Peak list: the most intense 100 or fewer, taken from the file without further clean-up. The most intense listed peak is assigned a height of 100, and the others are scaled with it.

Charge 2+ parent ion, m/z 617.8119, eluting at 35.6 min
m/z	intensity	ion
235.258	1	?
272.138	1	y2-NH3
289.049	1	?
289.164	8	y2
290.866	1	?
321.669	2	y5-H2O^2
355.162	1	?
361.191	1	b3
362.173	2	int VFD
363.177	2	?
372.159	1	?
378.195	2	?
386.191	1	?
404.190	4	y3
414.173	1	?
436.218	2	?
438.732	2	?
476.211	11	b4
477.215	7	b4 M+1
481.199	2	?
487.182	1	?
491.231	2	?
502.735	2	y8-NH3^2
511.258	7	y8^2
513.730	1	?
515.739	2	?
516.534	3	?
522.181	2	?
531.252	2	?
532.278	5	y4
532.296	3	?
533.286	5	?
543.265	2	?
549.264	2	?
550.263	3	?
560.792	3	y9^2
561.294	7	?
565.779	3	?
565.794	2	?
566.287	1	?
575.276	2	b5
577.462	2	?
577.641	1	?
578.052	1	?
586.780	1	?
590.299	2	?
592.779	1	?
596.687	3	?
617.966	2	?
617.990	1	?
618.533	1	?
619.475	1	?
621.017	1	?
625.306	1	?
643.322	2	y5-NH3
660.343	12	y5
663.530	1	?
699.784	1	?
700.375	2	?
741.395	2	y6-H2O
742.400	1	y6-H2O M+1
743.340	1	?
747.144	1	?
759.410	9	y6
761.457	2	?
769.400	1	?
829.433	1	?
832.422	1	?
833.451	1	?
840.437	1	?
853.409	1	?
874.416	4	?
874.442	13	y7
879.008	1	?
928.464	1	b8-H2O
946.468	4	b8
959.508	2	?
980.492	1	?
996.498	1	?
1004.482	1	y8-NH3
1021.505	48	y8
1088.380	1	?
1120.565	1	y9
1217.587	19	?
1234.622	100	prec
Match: NVFDVQKDNR [99%]
PTMs: none
Precursor error: -0.8 ppm
Share of listed intensity explained: 69%
Cleavages seen: 8 of 9
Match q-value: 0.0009
Precursor neutral mass: 1233.609 Da
Cleavage: one end was not made by the enzyme

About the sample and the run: Sample organism: Flavobacterium johnsoniae. The sample: medium: CYE medium. The peptides result from digestion with trypsin. The measurements were made on timsTOF Pro.